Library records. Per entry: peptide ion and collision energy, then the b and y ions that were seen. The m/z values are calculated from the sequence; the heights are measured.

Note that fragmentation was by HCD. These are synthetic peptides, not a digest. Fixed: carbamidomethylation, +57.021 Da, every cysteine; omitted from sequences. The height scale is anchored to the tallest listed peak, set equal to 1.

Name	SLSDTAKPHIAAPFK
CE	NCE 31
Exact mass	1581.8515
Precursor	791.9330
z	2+
# m/z,I,label
147.113,0.130,y1
201.123,0.216,b2
294.181,0.095,y2
391.234,0.790,y3
392.229,0.098,y7^2
403.182,0.075,b4
462.271,0.318,y4
504.230,0.094,b5
504.803,0.064,y9^2
533.308,0.210,y5
561.301,0.073,b11^2
575.267,0.087,b6
590.846,0.120,y11^2
596.820,0.141,b12^2
645.346,0.056,b13^2
646.392,0.135,y6
648.359,0.068,y12^2
691.875,0.290,y13^2
748.417,0.061,y14^2
783.451,0.152,y7
880.504,1.000,y8
937.474,0.073,b9
1008.599,0.166,y9
1050.558,0.056,b10
1079.636,0.136,y10
1121.595,0.105,b11
1180.684,0.123,y11
1192.632,0.347,b12
1382.743,0.201,y13
END

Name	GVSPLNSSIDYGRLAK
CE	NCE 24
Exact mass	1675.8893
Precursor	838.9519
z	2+
# m/z,I,label
147.113,0.081,y1
157.097,0.041,b2
218.150,0.037,y2
244.129,0.054,b3
331.234,0.026,y3
341.182,0.023,b4
454.266,0.029,b5
544.357,0.061,y5
568.309,0.025,b6
612.323,0.052,y11^2
655.341,0.028,b7
668.865,0.026,y12^2
707.420,0.342,y6
717.391,1.000,y13^2
730.381,0.015,b14^2
760.907,0.646,y14^2
765.899,0.047,b15^2
822.447,0.144,y7
855.457,0.031,b9
935.531,0.065,y8
970.484,0.131,b10
1022.563,0.115,y9
1109.595,0.155,y10
1190.569,0.016,b12
1223.638,0.121,y11
1336.722,0.029,y12
1346.670,0.015,b13
1433.775,0.061,y13
1530.791,0.041,b15
END

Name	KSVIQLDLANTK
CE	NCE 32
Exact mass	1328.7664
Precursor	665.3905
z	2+
# m/z,I,label
147.113,0.584,y1
216.134,0.507,b2
248.160,0.961,y2
315.203,0.608,b3
335.218,0.008,b6^2
362.203,0.900,y3
392.732,0.041,b7^2
428.287,0.563,b4
433.241,0.779,y4
449.274,0.041,b8^2
451.751,0.022,y8^2
484.792,0.028,b9^2
508.293,0.043,y9^2
541.814,0.022,b10^2
546.325,1.000,y5
556.345,0.214,b5
592.338,0.088,b11^2
601.343,0.011,y11^2
661.352,0.743,y6
669.429,0.199,b6
774.436,0.791,y7
784.456,0.405,b7
897.540,0.193,b8
902.494,0.837,y8
968.578,0.289,b9
1015.578,0.856,y9
1082.620,0.171,b10
1114.647,0.406,y10
1183.668,0.162,b11
1201.679,0.714,y11
END

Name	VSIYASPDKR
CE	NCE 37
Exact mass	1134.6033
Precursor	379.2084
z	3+
# m/z,I,label
175.119,0.302,y1
187.108,0.055,b2
209.624,0.001,y3^2
258.150,0.105,y4^2
300.192,0.001,b3
301.666,0.073,y5^2
303.214,1.000,y2
337.185,0.009,y6^2
418.241,0.047,y3
418.717,0.012,y7^2
515.294,0.115,y4
602.326,0.157,y5
673.363,0.207,y6
836.426,0.157,y7
949.510,0.001,y8
END

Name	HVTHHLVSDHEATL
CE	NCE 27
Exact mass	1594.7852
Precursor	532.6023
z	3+
# m/z,I,label
132.102,0.342,y1
233.150,0.590,y2
237.135,0.263,b2
304.187,0.075,y3
306.654,1.000,b5^2
338.182,0.043,b3
363.196,0.842,b6^2
412.730,0.233,b7^2
475.241,0.417,b4
513.759,0.148,b9^2
561.283,0.298,y10^2
570.288,0.044,y5
582.289,0.337,b10^2
612.300,0.176,b5
646.810,0.524,b11^2
680.336,0.259,y12^2
682.329,0.723,b12^2
729.870,0.142,y13^2
732.853,0.241,b13^2
772.347,0.208,y7
871.416,0.401,y8
984.500,0.250,y9
1026.512,0.081,b9
END

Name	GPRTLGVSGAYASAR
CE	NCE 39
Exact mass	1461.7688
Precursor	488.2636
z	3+
# m/z,I,label
155.081,0.014,b2
175.119,0.353,y1
246.156,0.073,y2
284.148,0.040,y5^2
291.672,0.009,b6^2
311.183,0.076,b3
333.188,0.409,y3
384.722,0.023,b8^2
404.225,1.000,y4
412.230,0.065,b4
413.233,0.032,b9^2
525.314,0.089,b5
567.289,0.814,y5
582.336,0.641,b6
638.326,0.194,y6
681.404,0.209,b7
695.347,0.362,y7
768.436,0.037,b8
782.379,0.325,y8
825.458,0.165,b9
896.495,0.097,b10
END

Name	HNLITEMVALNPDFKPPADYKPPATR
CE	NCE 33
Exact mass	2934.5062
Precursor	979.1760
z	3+
# m/z,I,label
175.119,0.078,y1
252.109,0.333,b2
276.167,0.127,y2
365.193,0.199,b3
420.208,0.024,b7^2
444.257,0.043,y4
469.742,0.099,b8^2
478.277,0.132,b4
505.260,0.061,b9^2
541.309,0.335,y5
558.296,0.090,y10^2
579.325,0.036,b5
606.822,0.780,y11^2
669.404,0.044,y6
670.870,0.046,y12^2
708.367,0.142,b6
744.404,0.030,y13^2
832.468,0.224,y7
839.408,0.195,b7
850.444,0.100,y15^2
938.476,0.167,b8
947.495,0.070,y8
1009.514,0.208,b9
1114.580,0.055,y20^2
1115.584,0.234,y10
1122.598,0.142,b10
1212.637,1.000,y11
1229.625,0.083,y22^2
1236.641,0.117,b11
1286.167,0.037,y23^2
1340.732,0.069,y12
1342.709,0.063,y24^2
1487.801,0.067,y13
1699.880,0.084,y15
END

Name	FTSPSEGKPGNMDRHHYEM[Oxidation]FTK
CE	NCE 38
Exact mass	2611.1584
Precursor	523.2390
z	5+
# m/z,I,label
147.113,1.000,y1
248.160,0.525,y2
249.123,0.410,b2
395.229,0.282,y3
417.703,0.190,b8^2
486.218,0.139,y7^2
542.264,0.084,y4
554.748,0.179,y8^2
561.245,0.057,y13^3
593.596,0.307,y14^3
593.606,0.307,b16^3
632.798,0.076,y9^2
655.302,0.130,y16^3
671.307,0.262,y5
727.326,0.271,y18^3
834.399,0.215,b8
841.364,0.148,y13^2
889.891,0.942,y14^2
889.905,0.942,b16^2
1108.488,0.119,y8
END

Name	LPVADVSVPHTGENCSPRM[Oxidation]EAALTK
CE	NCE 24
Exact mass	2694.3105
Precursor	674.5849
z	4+
# m/z,I,label
147.113,0.098,y1
211.144,0.776,b2
248.160,0.127,y2
310.213,0.356,b3
361.245,0.023,y3
381.250,0.180,b4
496.277,0.106,b5
503.319,0.017,y5
508.282,0.194,b10^2
516.779,0.011,y9^2
558.806,0.087,b11^2
560.927,0.018,y15^3
595.345,0.059,b6
606.614,0.021,y16^3
638.965,0.755,y17^3
639.648,0.427,b18^3
651.838,0.046,b13^2
671.988,0.078,y18^3
682.377,0.041,b7
697.332,0.040,y12^2
700.998,0.178,y19^3
734.021,0.218,y20^3
761.853,0.020,y13^2
772.363,0.441,y21^3
779.032,0.064,b22^3
781.445,0.055,b8
790.364,0.234,y14^2
796.042,1.000,y22^3
816.726,0.039,b23^3
829.065,0.799,y23^3
832.391,0.018,b16^2
840.888,0.231,y15^2
850.409,0.031,b24^3
861.416,0.307,y24^3
909.417,0.054,y16^2
957.943,0.391,y17^2
1007.478,0.016,y18^2
1050.994,0.057,y19^2
1168.044,0.012,b22^2
1193.560,0.011,y22^2
END

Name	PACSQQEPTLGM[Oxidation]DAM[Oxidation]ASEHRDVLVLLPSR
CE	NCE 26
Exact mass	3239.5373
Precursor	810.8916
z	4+
# m/z,I,label
169.097,0.206,b2
175.119,0.093,y1
329.128,0.189,b3
359.204,0.172,y3
416.160,0.054,b4
472.288,0.134,y4
544.218,0.210,b5
585.372,0.211,y5
603.993,0.069,y16^3
642.335,0.090,y17^3
652.893,0.145,y11^2
672.277,0.334,b6
684.440,0.152,y6
691.347,0.151,y18^3
710.354,0.220,y19^3
748.049,0.130,y20^3
760.931,0.214,y13^2
796.449,0.294,y14^2
801.320,1.000,b7
814.082,0.738,y22^3
869.967,0.396,y15^2
905.486,0.327,y16^2
942.469,0.079,y25^3
962.999,0.390,y17^2
971.480,0.208,y26^3
999.420,0.289,b9
1036.517,0.212,y18^2
1065.028,0.694,y19^2
1112.504,0.151,b10
1121.570,0.148,y20^2
1220.620,0.302,y22^2
END

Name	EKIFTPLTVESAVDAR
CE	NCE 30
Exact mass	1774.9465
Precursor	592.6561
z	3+
# m/z,I,label
175.119,0.119,y1
246.156,0.556,y2
258.145,0.093,b2
358.703,0.039,b6^2
361.183,0.273,y3
371.229,0.035,b3
460.251,0.373,y4
465.768,0.039,b8^2
518.297,0.325,b4
531.289,0.352,y5
579.312,0.125,y11^2
618.321,1.000,y6
747.363,1.000,y7
829.482,0.169,b7
846.432,0.352,y8
930.529,0.161,b8
947.479,0.241,y9
1029.598,0.051,b9
END

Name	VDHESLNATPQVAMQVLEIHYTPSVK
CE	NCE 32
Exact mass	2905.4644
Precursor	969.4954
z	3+
# m/z,I,label
147.113,0.214,y1
246.181,0.107,y2
333.213,0.058,y3
352.162,0.314,b3
398.185,0.039,b7^2
416.222,0.114,y7^2
430.266,0.717,y4
472.764,0.063,y8^2
481.204,0.358,b4
484.228,0.077,b9^2
531.314,0.320,y5
537.285,0.042,y9^2
568.236,0.257,b5
593.827,0.085,y10^2
596.783,0.142,b11^2
646.318,0.192,b12^2
681.320,0.276,b6
681.836,0.239,b13^2
694.377,0.333,y6
707.390,0.045,y12^2
747.356,0.071,b14^2
772.911,0.089,y13^2
795.363,0.276,b7
808.429,0.056,y14^2
831.436,0.544,y7
857.963,0.061,y15^2
860.920,0.048,b16^2
866.400,0.470,b8
944.520,0.276,y8
967.448,0.891,b9
970.519,1.000,y17^2
1056.562,0.043,y19^2
1073.563,0.375,y9
1186.647,0.529,y10
1192.559,0.136,b11
1213.641,0.061,y22^2
1285.715,0.237,y11
1291.628,0.066,b12
1362.665,0.117,b13
1413.774,0.168,y12
1493.705,0.063,b14
1544.814,0.168,y13
1615.851,0.164,y14
1714.920,0.064,y15
1940.031,0.058,y17
END

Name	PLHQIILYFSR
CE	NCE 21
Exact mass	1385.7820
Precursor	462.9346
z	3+
# m/z,I,label
175.119,0.023,y1
205.113,0.024,y3^2
238.634,0.069,b4^2
262.151,0.096,y2
286.645,0.165,y4^2
295.176,0.460,b5^2
343.187,0.115,y5^2
348.203,0.042,b3
351.719,0.514,b6^2
399.729,0.035,y6^2
408.261,0.208,b7^2
409.219,0.514,y3
476.262,0.143,b4
489.792,0.035,b8^2
520.300,0.026,y8^2
572.283,1.000,y4
589.346,0.655,b5
645.372,0.027,y10^2
685.367,0.884,y5
702.430,0.478,b6
798.451,0.185,y6
815.514,0.185,b7
978.577,0.022,b8
END

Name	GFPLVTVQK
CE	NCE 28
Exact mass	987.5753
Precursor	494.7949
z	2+
# m/z,I,label
147.113,0.017,y1
205.097,0.039,b2
275.171,0.014,y2
302.150,0.012,b3
344.224,0.001,y6^2
374.240,0.011,y3
392.750,1.000,y7^2
415.234,0.005,b4
466.284,0.004,y8^2
475.287,0.055,y4
514.302,0.003,b5
574.356,0.150,y5
615.350,0.001,b6
687.440,0.075,y6
784.493,0.199,y7
END